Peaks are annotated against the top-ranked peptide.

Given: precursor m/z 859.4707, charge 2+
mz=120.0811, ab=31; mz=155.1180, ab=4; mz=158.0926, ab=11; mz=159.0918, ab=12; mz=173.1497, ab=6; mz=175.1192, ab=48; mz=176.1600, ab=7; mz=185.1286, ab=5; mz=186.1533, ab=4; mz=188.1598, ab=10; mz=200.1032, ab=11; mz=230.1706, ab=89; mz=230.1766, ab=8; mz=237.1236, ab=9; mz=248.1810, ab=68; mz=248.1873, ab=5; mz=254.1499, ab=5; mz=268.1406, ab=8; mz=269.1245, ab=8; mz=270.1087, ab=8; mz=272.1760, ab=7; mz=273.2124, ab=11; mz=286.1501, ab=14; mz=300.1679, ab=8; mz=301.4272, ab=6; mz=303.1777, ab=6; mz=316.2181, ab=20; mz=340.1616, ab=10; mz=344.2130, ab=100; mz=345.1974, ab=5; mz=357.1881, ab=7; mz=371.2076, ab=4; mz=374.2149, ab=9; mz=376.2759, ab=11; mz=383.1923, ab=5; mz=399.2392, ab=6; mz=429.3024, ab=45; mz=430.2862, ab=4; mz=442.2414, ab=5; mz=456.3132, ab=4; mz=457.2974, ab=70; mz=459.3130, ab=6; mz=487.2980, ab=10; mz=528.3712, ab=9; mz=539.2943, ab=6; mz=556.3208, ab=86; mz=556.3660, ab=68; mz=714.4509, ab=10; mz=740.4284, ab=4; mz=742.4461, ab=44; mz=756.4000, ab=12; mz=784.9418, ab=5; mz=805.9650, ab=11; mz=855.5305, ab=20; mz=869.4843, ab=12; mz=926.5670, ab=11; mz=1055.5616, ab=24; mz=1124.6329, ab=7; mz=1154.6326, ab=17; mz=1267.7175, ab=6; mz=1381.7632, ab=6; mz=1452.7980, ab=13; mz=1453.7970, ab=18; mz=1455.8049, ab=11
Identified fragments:
y1	175.12
y2	303.18
b1	344.21
b2	457.30
b3	556.37
b4	742.45
b5	855.53
b6	926.57
y1-NH3	158.09
y2-NH3	286.15
a1	316.22
a2	429.30
a3	528.37
a4	714.45
IA internal	185.13
WIA internal	371.21
IVW internal	399.24
immonium W	159.09
tag ion	230.17
Peptide matches:
1. [TMT6plex]-NIVWIAEC[Carbamidomethyl]ISQR	confident
Mods: a TMT 6/10/11-plex tag on the N-terminus and carbamidomethylation on C8 | Elemental formula: C73[13C]4H125N20[15N]O21S | Share of listed intensity explained: 52% | Cleavages seen: 8 of 11 | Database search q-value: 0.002 | Species: Mus musculus | Neutral mass: 1716.927 Da

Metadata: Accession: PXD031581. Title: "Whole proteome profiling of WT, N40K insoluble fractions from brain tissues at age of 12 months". Sample: Mus musculus. Conditions of this sample: run type: fraction series; material: hippocampus; time: 12 months of age; extract: RIPA-insoluble fraction (8 M urea, 2% SDS); tmt mix: wild type and N40K transgenic; fraction: 33. The peptides come from proteins digested with trypsin. Setup: Q Exactive HF, HCD.